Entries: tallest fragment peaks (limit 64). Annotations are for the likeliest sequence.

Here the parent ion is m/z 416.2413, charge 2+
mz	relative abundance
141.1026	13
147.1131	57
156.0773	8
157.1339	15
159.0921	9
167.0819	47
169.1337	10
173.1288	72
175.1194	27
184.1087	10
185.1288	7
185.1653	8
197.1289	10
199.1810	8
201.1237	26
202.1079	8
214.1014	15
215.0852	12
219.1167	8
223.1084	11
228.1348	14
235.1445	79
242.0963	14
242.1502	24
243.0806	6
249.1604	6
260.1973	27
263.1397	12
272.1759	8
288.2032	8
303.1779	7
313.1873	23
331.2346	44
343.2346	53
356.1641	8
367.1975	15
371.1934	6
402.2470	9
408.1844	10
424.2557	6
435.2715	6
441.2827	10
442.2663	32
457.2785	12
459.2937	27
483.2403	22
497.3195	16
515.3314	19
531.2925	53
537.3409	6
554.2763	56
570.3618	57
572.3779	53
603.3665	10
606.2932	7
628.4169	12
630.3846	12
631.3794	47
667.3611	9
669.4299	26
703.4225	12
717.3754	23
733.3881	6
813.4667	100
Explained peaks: y1 147.1131, y2 260.1973, y3 331.2346, y4 459.2937, y5 572.3779, y6 703.4225, y4-H2O 441.2827, y4-NH3 442.2663, b2-H2O 242.0963, b2-NH3 243.0806, b3-NH3 356.1641, b4-H2O 483.2403, b5-H2O 554.2763, b6-H2O 667.3611, internal LQA 313.1873
Peptide: QMLQALK
Probability: 99%
Share of listed intensity explained: 29%; Measured neutral mass: 830.468 Da; Stretches of unproven order: none

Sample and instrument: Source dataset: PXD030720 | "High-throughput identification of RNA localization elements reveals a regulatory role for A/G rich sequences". Sample source (organism): Mus musculus. Sample details: material: RNA pull-down eluate from differentiated neuronal cell lysate; extract: desthiobiotinylated RNA affinity purification. The proteins had been digested by trypsin. Instrument used: Q Exactive HF. Charge deconvolution was applied to those fragments whose charge was readable.